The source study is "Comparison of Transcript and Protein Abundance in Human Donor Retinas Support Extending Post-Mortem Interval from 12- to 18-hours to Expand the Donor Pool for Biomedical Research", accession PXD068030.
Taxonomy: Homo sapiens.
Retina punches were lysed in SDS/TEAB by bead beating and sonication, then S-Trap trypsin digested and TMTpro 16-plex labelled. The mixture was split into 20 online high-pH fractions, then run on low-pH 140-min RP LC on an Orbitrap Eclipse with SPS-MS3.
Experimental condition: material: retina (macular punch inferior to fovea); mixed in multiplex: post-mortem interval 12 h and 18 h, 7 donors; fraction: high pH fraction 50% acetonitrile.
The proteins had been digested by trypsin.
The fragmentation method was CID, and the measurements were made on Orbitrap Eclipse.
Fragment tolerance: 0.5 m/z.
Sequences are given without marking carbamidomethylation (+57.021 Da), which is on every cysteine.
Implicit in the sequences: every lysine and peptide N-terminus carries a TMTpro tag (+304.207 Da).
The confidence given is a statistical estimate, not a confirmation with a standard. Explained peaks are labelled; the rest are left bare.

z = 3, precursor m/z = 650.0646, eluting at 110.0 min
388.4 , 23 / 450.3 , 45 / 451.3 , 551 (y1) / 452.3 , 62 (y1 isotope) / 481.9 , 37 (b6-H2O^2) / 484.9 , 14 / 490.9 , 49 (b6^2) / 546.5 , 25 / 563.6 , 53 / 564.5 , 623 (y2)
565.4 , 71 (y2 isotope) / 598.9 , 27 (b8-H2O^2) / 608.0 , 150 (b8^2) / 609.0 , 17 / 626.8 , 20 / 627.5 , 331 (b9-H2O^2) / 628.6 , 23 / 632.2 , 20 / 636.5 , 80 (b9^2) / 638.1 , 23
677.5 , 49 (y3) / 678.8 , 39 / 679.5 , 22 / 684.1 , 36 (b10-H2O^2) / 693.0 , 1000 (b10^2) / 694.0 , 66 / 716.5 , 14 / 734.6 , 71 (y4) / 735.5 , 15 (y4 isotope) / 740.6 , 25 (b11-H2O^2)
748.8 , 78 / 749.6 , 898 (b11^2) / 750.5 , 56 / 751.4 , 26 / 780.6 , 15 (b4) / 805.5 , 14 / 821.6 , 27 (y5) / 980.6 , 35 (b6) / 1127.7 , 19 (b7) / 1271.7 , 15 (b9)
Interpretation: QLFSSLFSGILK
Posterior probability: 0.99
Alternatives: none
Modified residues: only the fixed ones
Formula: C80[13C]14H152N16[15N]4O23
Mass error: +1.5 ppm